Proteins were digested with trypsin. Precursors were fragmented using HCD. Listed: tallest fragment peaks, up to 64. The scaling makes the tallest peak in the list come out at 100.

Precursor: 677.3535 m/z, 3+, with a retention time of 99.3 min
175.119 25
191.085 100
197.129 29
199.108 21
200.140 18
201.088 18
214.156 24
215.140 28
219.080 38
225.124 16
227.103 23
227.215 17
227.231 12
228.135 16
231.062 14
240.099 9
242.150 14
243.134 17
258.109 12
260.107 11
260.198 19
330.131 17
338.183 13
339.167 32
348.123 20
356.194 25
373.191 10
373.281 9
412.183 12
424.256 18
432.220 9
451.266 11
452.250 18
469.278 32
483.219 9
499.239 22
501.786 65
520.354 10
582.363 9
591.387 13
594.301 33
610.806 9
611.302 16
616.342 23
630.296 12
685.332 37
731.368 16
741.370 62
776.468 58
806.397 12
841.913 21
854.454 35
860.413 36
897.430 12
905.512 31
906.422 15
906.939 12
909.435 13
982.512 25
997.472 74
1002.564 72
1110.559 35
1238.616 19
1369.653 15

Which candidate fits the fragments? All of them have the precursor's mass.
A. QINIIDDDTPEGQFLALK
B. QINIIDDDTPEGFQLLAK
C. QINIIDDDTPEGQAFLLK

Selected: C, QINIIDDDTPEGQAFLLK. Match counts for b and y ions: 10 for A, 8 for B and 12 for C.

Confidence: near certain, 99%
Peaks accounted for: y9 (1002.56), y9²⁺ (501.79), y7 (776.47), b4 (469.28), b3-NH3 (339.17), y8 (905.51), b3 (356.19), a2 (214.16), y2 (260.20), b4-NH3 (452.25), b2-NH3 (225.12), b2 (242.15), b8-H2O (909.44), b3-H2O (338.18), y5 (591.39), int PEGQ (412.18), b4-H2O (451.27), y4 (520.35), y3 (373.28), int PEGQA (483.22), b5 (582.36)
Probable second peptide in the scan: ELEQLFSQFGR (2+), giving y1 (175.12), b2 (243.13), y5 (594.30), y6 (741.37), y7 (854.45), y8 (982.51)